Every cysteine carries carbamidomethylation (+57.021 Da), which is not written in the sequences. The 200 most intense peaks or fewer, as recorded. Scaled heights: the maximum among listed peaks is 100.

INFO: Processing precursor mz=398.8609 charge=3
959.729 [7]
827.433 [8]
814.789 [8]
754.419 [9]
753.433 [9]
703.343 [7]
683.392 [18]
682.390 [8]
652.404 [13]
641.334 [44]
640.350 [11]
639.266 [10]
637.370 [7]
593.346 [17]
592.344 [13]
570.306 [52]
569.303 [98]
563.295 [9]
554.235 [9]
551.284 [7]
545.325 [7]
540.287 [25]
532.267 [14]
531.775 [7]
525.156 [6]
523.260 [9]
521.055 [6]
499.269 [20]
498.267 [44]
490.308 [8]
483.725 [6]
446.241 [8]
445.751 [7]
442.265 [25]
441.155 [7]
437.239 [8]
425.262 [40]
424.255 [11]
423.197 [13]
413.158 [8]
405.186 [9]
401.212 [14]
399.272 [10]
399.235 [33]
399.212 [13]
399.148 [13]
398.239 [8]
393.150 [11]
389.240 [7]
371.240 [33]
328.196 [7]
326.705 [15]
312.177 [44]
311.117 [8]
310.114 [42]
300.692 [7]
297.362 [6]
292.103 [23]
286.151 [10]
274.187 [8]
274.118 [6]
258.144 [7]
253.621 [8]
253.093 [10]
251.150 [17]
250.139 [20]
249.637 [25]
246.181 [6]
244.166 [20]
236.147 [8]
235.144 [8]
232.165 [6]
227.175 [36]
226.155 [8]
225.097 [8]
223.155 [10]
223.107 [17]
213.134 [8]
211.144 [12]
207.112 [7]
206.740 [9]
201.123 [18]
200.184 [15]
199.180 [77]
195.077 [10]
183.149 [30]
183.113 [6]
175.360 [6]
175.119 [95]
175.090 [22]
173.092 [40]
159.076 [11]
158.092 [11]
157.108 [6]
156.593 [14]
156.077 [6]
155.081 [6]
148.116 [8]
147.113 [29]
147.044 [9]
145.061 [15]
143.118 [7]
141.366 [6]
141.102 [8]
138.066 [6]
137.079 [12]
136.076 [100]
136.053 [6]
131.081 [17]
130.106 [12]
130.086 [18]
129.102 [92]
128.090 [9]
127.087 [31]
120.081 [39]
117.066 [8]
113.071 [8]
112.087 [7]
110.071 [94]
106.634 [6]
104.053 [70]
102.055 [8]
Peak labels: y1 +R = 175.12, y2 +H = 312.18, y2 2+ = 156.59, y3 +L = 425.26, y3 2+ = 213.13, y4 +N[Deamidated] = 540.29, y5 +T = 641.33, y6 +L = 754.42, y7 2+ +H = 446.24, y9 2+ +GD = 532.27, b4 = 441.16, b5 +L = 554.24, y1-H2O = 157.11, y1-NH3 = 158.09, y4-NH3 = 523.26, y7-H2O 2+ = 437.24, a4 = 413.16, int(GDH) = 310.11, int(GDHL) = 423.20, imm. M = 104.05, imm. H = 110.07, imm. R-NH3 = 112.09, int(GDH) isotope = 311.12
Potential peptides:
  MGDHLTN[Deamidated]LHR: 99%
Modifications: deamidation on N7; Elemental formula: C49H79N17O16S; Bonds covered: 8 of 9; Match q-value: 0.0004; Measured neutral mass: 1193.561 Da

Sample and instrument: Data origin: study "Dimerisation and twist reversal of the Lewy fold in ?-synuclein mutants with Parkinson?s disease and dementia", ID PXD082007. The sample analysed here came from Homo sapiens. The sample: material: brain; extract: sarkosyl-insoluble fraction; clinical group: Parkinson's disease; method: label-free LC-MS/MS, Q Exactive Plus. The protein sample was treated with trypsin for digestion. How were the ions fragmented? By HCD.